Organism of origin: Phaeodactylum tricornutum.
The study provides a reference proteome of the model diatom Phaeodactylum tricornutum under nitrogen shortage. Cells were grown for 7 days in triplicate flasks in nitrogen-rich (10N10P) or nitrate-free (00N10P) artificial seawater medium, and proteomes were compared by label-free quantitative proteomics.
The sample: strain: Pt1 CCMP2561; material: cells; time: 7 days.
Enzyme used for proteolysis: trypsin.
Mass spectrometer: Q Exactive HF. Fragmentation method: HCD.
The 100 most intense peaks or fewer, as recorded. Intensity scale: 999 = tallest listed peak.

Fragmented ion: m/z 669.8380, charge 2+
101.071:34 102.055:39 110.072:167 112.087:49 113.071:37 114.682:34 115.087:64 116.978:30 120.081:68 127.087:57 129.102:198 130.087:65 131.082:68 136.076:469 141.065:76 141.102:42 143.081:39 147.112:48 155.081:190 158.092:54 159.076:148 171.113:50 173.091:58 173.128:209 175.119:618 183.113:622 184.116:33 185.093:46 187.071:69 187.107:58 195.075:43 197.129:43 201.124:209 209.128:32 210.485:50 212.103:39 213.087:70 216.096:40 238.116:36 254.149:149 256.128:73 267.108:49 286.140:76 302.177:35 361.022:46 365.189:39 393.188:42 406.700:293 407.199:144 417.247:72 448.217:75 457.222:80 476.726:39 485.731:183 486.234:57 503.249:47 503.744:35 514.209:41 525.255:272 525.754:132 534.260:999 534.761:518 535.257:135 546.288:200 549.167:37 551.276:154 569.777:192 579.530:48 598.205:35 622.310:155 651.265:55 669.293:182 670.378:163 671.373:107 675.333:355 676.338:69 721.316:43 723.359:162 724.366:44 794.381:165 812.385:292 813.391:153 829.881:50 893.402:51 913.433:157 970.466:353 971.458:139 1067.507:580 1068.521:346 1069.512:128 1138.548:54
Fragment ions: y(1)+ +R = 175.119, y(3)+ +LE = 417.247, y(4)+ +E = 546.288, y(5)+ +E = 675.333, y(6)+ +H = 812.385, y(6)++ = 406.700, y(7)+ +T = 913.433, y(7)++ = 457.222, y(8)+ +G = 970.466, y(8)++ = 485.731, y(9)+ +P = 1067.507, y(9)++ = 534.260, y(10)+ +A = 1138.548, y(10)++ = 569.777, b(2)+ +LS = 201.124, y(1)-NH3+ = 158.092, y(6)-H2O+ = 794.381, y(7)-H2O++ = 448.217, y(8)-H2O++ = 476.726, y(9)-H2O++ = 525.255, b(2)-H2O+ = 183.113, b(3)-H2O+ = 254.149, a(2)+ = 173.128, int(PG-CO) = 127.087, int(SA-CO) = 131.082, int(SA-H2O) = 141.065, int(PG) = 155.081, int(SA) = 159.076, int(SAP-H2O) = 238.116, int(SAP) = 256.128, int(HE) = 267.108, int(PGTH) = 393.188, E immonium = 102.055, H immonium = 110.072, R-NH3 immonium = 112.087, b(2)-H2O+ iso1 = 184.116, y(6)++ iso1 = 407.199, y(8)++ iso1 = 486.234, y(9)-H2O++ iso1 = 525.754, y(9)++ iso1 = 534.761, y(5)+ iso1 = 676.338, y(6)+ iso1 = 813.391
Proposed peptide: LSAPGTHEELER
Probability correct: 0.99
Not ruled out: nothing close
Calculated monoisotopic mass: 1337.6575 Da | Precursor error: +2.9 ppm | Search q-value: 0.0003